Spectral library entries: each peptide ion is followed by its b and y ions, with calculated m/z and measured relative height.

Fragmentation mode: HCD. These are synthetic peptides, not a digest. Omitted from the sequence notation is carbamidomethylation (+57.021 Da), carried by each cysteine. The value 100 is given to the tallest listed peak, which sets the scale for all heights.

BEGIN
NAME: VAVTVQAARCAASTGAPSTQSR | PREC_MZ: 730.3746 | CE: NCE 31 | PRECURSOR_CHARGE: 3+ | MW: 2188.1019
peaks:
171.1128 29 b2; 175.1190 11 y1; 270.1812 14 b3; 338.1747 30 y6^2+; 371.2289 12 b4
373.6932 3 y7^2+; 470.2973 7 b5; 491.2572 9 y4; 528.7845 20 b10^2+; 564.3032 13 b11^2+
567.2809 5 y12^2+; 578.2892 8 y5; 599.8217 9 b12^2+; 675.3420 100 y6; 725.3468 8 y14^2+
746.3792 21 y7; 760.8654 11 y15^2+; 796.3839 13 y16^2+; 803.4006 51 y8; 860.4132 36 y17^2+
896.5312 5 b9; 904.4483 18 y9; 909.9474 19 y18^2+; 960.4713 34 y19^2+; 991.4803 20 y10
1010.0054 13 y20^2+; 1045.5240 11 y21^2+; 1062.5175 8 y11; 1198.6361 8 b12; 1514.7744 5 b16
END

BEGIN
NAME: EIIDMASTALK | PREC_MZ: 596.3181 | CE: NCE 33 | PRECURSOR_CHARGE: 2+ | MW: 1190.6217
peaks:
147.1128 9 y1; 243.1339 39 b2; 260.1969 10 y2; 331.2340 11 y3; 356.2180 2 b3
361.1993 2 y7^2+; 432.2816 9 y4; 471.2449 3 b4; 475.2548 1 y9^2+; 519.3137 28 y5
590.3508 48 y6; 673.3225 2 b6; 721.3913 44 y7; 836.4182 100 y8; 949.5023 70 y9
END

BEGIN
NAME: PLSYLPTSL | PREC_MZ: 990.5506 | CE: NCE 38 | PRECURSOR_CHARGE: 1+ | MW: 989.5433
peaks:
211.1441 71 b2; 219.1339 10 y2; 298.1761 100 b3; 320.1816 7 y3; 417.2344 23 y4
461.2395 27 b4; 530.3184 5 y5; 574.3235 2 b5
END